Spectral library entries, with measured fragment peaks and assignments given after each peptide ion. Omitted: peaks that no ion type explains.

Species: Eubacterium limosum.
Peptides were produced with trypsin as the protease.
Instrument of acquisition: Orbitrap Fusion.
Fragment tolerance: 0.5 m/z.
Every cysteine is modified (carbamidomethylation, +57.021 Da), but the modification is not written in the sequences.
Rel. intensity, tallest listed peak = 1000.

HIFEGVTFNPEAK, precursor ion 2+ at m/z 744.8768
223.24 [127] "a2"; 251.20 [165] "b2"; 380.21 [116] "b3-H2O"; 527.43 [142] "b4"; 683.39 [172] "b6"; 806.37 [186] "y7"
962.57 [237] "y9"; 1045.53 [162] "b9"; 1091.62 [176] "y10"; 1238.63 [1000] "y11"; 1239.67 [391] "y11 M+1"; 1271.75 [163] "b11"
Certainty: 99%

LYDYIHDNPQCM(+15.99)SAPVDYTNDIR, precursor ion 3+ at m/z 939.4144
546.85 [129] "y9++"; 779.42 [76] "y13++"; 781.53 [141] "y6"; 784.12 [47] "b12++"; 818.34 [55] "b13-H2O++"; 827.65 [75] "b13++"
854.11 [517] "b14-H2O++"; 863.05 [741] "b14++"; 892.16 [184] "y15++"; 896.44 [134] "y7"; 961.29 [73] "b16++"; 1018.80 [65] "b17++"
1034.56 [138] "b8"; 1075.26 [68] "y18++"; 1092.63 [1000] "y9"; 1093.56 [407] "y9 M+1"; 1163.67 [51] "y10"; 1232.72 [49] "y11-H2O"
1233.63 [87] "y11-NH3"; 1259.73 [57] "b10"; 1265.34 [137] "b21++"; 1270.83 [64] "y21++"; 1321.75 [57] "b22++"; 1724.81 [100] "b14"
1725.81 [63] "b14 M+1"
Certainty: 99%